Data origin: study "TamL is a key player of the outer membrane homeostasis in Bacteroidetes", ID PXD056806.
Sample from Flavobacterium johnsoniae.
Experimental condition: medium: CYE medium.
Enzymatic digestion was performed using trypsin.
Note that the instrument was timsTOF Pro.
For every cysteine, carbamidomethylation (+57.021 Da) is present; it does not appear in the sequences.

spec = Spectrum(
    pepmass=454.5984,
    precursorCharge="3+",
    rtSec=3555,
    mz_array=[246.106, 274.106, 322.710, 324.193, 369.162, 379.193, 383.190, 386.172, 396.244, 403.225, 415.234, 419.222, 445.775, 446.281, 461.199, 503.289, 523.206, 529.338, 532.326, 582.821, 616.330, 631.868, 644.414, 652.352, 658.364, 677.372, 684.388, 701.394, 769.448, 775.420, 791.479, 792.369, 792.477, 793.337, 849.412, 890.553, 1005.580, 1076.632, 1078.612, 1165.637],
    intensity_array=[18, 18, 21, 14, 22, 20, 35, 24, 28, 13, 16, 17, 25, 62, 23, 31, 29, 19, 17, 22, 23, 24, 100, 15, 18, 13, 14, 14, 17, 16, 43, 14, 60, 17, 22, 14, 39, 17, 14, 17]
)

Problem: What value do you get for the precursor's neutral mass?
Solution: With 1.00728 as the proton mass, (m/z − 1.00728) × 3 = 1360.773 Da.

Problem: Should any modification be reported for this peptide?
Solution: Nope.

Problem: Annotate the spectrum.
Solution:
644.414,y5
791.479,y6
1005.580,y8
503.289,y8(2+)
396.244,y6(2+)
445.775,y7(2+)
631.868,y11(2+)
322.710,y5(2+)
274.106,SAD internal
890.553,y7
403.225,y3

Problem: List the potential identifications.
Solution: VVSADVFLKVER, 99%

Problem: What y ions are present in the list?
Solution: y3, y5, y6, y7, y8 and y11.

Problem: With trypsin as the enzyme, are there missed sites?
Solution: Missed cleavage count: 1; located after K9.

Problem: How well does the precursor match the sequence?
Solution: Theoretical m/z = 454.5978, thus error = +1.4 ppm.